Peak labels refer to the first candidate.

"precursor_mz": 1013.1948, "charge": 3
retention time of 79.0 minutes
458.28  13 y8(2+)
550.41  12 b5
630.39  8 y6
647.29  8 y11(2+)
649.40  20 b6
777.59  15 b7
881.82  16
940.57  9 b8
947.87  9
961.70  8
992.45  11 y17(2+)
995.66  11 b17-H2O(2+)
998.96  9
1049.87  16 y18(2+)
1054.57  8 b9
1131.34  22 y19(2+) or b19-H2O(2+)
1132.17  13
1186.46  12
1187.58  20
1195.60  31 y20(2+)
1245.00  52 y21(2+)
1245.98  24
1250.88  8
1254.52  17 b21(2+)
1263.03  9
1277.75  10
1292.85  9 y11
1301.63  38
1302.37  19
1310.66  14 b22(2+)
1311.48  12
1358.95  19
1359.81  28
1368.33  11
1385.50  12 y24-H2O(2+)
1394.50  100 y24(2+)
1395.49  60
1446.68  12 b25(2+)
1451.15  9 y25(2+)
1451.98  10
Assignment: HLADIVQYNYTNVVDYVDREVLLTGK (99%)
Monoisotopic mass: 3036.5557 Da; Explained intensity: 55%; Backbone bonds with an ion: 13 of 25; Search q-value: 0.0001

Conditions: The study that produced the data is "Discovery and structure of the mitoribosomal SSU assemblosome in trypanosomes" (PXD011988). Origin (species): Trypanosoma brucei brucei TREU927. Sample details: strain: TREU927; material: affinity-purified mitoribosomal small subunit assembly intermediate. The digesting enzyme was trypsin. Analysis was carried out on LTQ Orbitrap Elite. Fragment m/z values are accurate only to about 0.5.